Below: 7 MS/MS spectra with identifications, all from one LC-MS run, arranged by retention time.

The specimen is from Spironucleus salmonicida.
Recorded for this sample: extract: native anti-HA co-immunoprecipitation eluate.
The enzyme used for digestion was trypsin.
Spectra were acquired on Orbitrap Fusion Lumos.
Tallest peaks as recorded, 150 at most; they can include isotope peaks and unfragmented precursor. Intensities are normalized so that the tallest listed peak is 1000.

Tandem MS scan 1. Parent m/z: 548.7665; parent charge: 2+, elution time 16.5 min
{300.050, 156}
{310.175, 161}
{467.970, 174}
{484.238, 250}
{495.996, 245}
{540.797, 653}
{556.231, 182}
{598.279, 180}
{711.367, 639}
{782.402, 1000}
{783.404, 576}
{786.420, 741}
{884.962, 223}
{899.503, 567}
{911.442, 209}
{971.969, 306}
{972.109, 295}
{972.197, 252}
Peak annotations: y2+ +YK 310.175, y4+ +SS 484.238, y5+ +N 598.279, y6+ +L 711.367, y7+ +A 782.402, y8+ +E 911.442, y7+ 13C 783.404
Interpretation: GGAEALNSSYK
Chance of being right: 99%
Formula: C46H73N13O18 | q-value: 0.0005 | Protein: Helicase (SS50377_17057, V6LFU7) | Location: 493-503

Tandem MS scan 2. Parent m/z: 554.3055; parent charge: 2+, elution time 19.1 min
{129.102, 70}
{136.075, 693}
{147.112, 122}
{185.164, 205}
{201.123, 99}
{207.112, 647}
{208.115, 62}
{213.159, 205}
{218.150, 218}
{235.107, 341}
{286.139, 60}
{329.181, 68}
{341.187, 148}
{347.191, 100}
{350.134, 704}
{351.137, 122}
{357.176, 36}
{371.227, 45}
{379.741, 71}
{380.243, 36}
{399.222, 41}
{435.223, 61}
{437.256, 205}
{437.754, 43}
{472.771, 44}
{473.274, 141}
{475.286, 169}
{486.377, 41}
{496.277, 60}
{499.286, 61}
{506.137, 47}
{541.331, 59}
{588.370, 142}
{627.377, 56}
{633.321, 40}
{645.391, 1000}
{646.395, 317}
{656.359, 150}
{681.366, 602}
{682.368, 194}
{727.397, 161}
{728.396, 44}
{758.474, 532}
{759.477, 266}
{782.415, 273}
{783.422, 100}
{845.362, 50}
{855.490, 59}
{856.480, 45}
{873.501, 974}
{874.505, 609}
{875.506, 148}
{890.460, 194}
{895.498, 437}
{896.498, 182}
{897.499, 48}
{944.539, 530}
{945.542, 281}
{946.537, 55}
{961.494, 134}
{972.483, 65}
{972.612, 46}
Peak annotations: y1+ +K 147.112, y2+ +A 218.150, y3+ +E 347.191, y4+ +K 475.286, y5+ +L 588.370, y6+ +G 645.391, y7+ +L 758.474, y7++ 379.741, y8+ +D 873.501, y8++ 437.256, y9+ +A 944.539, y9++ 472.771, b2+ +YA 235.107, b3+ +D 350.134, b6+ +LGL 633.321, b8+ +KE 890.460, b9+ +A 961.494, y1-H2O+ 129.102, y2-NH3+ 201.123, y3-H2O+ 329.181, y6-H2O+ 627.377, y7-NH3++ 371.227, y8-H2O+ 855.490, y8-NH3+ 856.480, a2+ 207.112, DLG internal 286.139, ADLG internal 357.176, DLGL internal 399.222, Y immonium 136.075, a2+ 13C 208.115, b3+ 13C 351.137, y7++ 13C 380.243, y8++ 13C 437.754, y6+ 13C 646.395, y7+ 13C 759.477, y8+ 13C 874.505, y8+ 13C2 875.506, y9+ 13C 945.542, y9+ 13C2 946.537
Interpretation: YADLGLKEAK
Chance of being right: 99%
Formula: C50H82N12O16 | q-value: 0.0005 | Protein: Dpy-30 motif-containing protein (SS50377_16446, V6LSQ8) | Location: 599-608

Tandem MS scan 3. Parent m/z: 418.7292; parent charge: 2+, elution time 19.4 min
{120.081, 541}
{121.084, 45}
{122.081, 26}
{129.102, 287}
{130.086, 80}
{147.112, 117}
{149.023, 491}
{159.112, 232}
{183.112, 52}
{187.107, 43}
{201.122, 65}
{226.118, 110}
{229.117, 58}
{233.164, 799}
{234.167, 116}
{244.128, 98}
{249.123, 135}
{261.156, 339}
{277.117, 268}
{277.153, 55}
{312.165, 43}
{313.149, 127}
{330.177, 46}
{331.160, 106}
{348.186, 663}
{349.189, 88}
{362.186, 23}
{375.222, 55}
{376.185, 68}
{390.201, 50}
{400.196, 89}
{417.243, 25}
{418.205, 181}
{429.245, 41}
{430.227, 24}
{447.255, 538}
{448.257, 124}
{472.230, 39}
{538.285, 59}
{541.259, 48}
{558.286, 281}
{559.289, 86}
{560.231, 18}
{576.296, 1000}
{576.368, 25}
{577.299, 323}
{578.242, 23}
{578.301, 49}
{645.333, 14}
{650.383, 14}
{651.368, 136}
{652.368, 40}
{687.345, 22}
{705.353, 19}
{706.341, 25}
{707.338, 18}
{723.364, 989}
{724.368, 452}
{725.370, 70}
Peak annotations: y1+ +K 147.112, y3+ +SN 348.186, y4+ +V 447.255, y6+ +FE 723.364, y6++ 362.186, b2+ +IF 261.156, b3+ +E 390.201, b5+ +VS 576.296, y1-H2O+ 129.102, y1-NH3+ 130.086, y2-NH3+ 244.128, y3-H2O+ 330.177, y3-NH3+ 331.160, y4-H2O+ 429.245, y4-NH3+ 430.227, y6-H2O+ 705.353, y6-NH3+ 706.341, b5-H2O+ 558.286, a2+ 233.164, VS-CO internal 159.112, VS internal 187.107, EV-CO internal 201.122, EV internal 229.117, FE-CO internal 249.123, FE internal 277.117, FEV internal 376.185, F immonium 120.081, F immonium 13C 121.084, a2+ 13C 234.167, y3+ 13C 349.189, y4+ 13C 448.257, b5-H2O+ 13C 559.289, b5+ 13C 577.299, b5+ 13C2 578.301, y6+ 13C 724.368, y6+ 13C2 725.370
Interpretation: IFEVSNK
Chance of being right: 99%
Formula: C38H61N9O12 | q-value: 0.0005

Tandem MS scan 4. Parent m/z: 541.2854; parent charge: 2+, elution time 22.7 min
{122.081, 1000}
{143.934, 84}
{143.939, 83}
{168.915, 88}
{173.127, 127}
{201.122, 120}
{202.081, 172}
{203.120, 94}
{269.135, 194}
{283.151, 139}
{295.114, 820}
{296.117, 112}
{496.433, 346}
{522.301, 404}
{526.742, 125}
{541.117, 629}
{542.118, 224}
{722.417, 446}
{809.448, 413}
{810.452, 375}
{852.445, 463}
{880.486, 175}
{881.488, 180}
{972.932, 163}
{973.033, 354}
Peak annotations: y4+ 522.301, y6+ +TV 722.417, y7+ +S 809.448, y8+ +A 880.486, b2+ +SN 202.081, y7+ 13C 810.452, y8+ 13C 881.488
Interpretation: SNASTVFTVR
Chance of being right: 90%
Formula: C46H76N14O16 | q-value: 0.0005 | Protein: MSP domain-containing protein (SS50377_12295, V6LSL1) | Location: 353-362

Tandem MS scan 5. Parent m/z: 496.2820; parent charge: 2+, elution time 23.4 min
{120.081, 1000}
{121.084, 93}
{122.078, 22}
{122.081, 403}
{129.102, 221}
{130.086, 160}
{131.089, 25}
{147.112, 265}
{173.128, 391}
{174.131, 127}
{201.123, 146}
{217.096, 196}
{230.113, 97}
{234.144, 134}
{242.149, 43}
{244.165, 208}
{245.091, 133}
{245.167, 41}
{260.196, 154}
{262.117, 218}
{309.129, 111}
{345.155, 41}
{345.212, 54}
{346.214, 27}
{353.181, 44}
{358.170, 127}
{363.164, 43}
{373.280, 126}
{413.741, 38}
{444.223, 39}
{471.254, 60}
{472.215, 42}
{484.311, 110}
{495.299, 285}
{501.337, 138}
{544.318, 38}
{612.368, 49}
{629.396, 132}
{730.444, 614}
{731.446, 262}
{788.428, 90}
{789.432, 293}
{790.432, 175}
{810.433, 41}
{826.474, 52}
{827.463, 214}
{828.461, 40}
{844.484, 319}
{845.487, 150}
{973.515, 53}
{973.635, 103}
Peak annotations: y1+ +K 147.112, y2+ +L 260.196, y3+ +I 373.280, y4+ +Q 501.337, y5+ +Q 629.396, y6+ +T 730.444, y7+ +N 844.484, b2+ +FN 262.117, b3+ +T 363.164, y1-H2O+ 129.102, y1-NH3+ 130.086, y4-NH3+ 484.311, y5-NH3+ 612.368, y7-H2O+ 826.474, y7-NH3+ 827.463, y7-H2O++ 413.741, b2-NH3+ 245.091, b3-H2O+ 345.155, TQ internal 230.113, QI internal 242.149, TQQ internal 358.170, TQQI internal 471.254, NTQQ internal 472.215, F immonium 120.081, F immonium 13C 121.084, y1-NH3+ 13C 131.089, y6+ 13C 731.446, y7-NH3+ 13C 828.461, y7+ 13C 845.487
Interpretation: FNTQQILK
Chance of being right: 99%
Formula: C45H74N12O13 | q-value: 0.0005 | Protein: Heat shock protein 70 (SS50377_16516, V6LGV5) | Location: 497-504

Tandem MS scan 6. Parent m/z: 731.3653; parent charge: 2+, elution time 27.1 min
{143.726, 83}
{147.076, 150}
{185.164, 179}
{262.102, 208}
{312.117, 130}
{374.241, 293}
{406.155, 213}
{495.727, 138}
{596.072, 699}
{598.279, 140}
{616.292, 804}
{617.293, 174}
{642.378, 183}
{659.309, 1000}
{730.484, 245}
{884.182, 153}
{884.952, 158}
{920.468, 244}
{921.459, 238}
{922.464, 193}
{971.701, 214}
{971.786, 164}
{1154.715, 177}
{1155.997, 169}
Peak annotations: y1+ +Q 147.076, y2+ +D 262.102, y4+ +GS 406.155, y6+ +PI 616.292, y6-H2O+ 598.279, a2+ 185.164, y6+ 13C 617.293
Interpretation: IVSAEAFQPIGSDQ
Chance of being right: 90%
Formula: C64H100N16O23 | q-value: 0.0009 | Protein: Uncharacterized protein (SS50377_15511, V6LUM9) | Location: 612-625

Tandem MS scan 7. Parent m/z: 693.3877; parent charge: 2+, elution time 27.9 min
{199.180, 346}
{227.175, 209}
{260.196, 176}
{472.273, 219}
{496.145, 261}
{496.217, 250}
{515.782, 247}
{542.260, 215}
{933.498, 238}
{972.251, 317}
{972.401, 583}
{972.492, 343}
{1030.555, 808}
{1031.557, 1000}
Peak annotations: y2+ +IK 260.196, y4+ +PD 472.273, y8+ 933.498, y9+ +P 1030.555, y9++ 515.782, b2+ +LI 227.175, a2+ 199.180, y9+ 13C 1031.557
Interpretation: LIEPYLANPDIK
Chance of being right: 90%
Formula: C65H104N14O19 | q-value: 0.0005 | Protein: Uncharacterized protein (SS50377_17942, V6LEC1) | Location: 56-67